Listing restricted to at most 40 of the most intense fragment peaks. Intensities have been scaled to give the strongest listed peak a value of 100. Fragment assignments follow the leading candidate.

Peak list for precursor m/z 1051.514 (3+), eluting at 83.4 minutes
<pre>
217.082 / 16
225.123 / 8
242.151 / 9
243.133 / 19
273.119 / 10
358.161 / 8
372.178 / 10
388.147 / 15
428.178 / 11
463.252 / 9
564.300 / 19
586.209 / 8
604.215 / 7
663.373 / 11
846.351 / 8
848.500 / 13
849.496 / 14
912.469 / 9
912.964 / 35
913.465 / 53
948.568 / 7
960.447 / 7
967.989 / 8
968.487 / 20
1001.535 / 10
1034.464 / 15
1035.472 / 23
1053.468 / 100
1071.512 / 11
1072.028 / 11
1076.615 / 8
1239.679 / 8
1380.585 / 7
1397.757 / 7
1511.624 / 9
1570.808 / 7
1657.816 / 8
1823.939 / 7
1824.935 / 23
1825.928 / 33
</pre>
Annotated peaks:
564.30 y5
217.08 b2
849.50 y7 isotope
848.50 y7
663.37 y6
912.47 y17 2+
463.25 y4
586.21 b6-H2O
846.35 b8
967.99 y18-NH3 2+
604.22 b6
1823.94 y17
Best candidate: SESGQDLEIEIQPASGDSAYQVK(cam)VTTNTK (40%)
Precursor neutral mass: 3151.520 Da

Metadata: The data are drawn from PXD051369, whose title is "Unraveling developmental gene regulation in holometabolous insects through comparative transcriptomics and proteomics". The analysed material came from Bombyx mori. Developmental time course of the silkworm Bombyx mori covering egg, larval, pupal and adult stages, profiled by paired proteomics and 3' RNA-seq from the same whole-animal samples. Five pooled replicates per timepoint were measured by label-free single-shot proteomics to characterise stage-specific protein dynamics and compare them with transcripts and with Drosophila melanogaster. Recorded for this sample: material: whole animal; time: egg, freshly laid (white); stage: egg. Cleavage enzyme: trypsin. Fragmentation: HCD; instrument: Orbitrap Exploris 480.